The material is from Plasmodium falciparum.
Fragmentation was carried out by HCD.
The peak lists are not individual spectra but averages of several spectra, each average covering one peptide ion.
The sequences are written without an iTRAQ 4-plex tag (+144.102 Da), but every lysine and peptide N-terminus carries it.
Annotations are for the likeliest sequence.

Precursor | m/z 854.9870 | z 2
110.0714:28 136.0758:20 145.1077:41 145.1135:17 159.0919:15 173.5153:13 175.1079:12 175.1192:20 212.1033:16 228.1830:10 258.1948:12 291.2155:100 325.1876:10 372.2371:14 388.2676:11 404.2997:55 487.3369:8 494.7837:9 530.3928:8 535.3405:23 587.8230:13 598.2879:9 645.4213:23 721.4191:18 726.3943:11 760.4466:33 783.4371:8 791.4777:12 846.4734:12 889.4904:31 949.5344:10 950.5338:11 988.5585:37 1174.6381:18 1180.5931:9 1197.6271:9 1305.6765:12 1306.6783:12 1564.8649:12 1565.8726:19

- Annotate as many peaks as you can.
  - 145.1077: intact tag
- 159.0919: immonium W
- 258.1948: b1
- 291.2155: y1
- 404.2997: y2
- 494.7837: b6^2+
- 530.3928: b2
- 535.3405: y3
- 587.8230: b7^2+
- 645.4213: b3
- 721.4191: y4
- 726.3943: y9^2+
- 760.4466: b4
- 846.4734: p-NH3^2+
- 889.4904: b5
- 949.5344: y6
- 950.5338: y6 M+1
- 988.5585: b6
- 1174.6381: b7
- 1305.6765: b8
- 1306.6783: b8 M+1

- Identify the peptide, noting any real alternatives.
  IKDDEVWMLK [99%]